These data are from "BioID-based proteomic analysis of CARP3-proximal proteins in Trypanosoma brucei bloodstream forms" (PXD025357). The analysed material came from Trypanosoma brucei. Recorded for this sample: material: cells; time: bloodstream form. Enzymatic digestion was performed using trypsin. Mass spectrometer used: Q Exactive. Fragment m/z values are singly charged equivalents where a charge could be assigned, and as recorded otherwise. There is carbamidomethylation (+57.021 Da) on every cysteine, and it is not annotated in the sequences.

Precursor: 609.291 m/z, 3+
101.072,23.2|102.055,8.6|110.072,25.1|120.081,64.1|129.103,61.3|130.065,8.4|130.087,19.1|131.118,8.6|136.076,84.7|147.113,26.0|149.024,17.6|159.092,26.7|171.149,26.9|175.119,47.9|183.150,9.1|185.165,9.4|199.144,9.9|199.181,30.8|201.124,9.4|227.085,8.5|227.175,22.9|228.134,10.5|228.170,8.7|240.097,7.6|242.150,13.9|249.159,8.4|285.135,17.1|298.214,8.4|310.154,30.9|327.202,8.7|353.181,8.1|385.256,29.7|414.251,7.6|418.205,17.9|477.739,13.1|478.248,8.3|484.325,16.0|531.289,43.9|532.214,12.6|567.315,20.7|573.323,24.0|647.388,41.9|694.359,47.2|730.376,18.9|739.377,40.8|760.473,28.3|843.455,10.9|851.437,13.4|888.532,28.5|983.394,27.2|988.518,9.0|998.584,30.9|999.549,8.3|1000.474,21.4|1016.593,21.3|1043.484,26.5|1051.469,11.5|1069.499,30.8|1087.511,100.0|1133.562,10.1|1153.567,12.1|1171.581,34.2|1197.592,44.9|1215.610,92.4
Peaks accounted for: 147.11 (y1 +K); 567.32 (y5); 730.38 (y6 +Y); 843.46 (y7 +L); 285.14 (b2 +FH); 983.39 (b6); 129.10 (y1-H2O); 130.09 (y1-NH3); 110.07 (H immonium); 120.08 (F immonium); 136.08 (Y immonium)
First choice: FHDDK[Biotin]NLYTGVYK
Assignment confidence: toss-up, 40%
Neutral mass: 1824.851 Da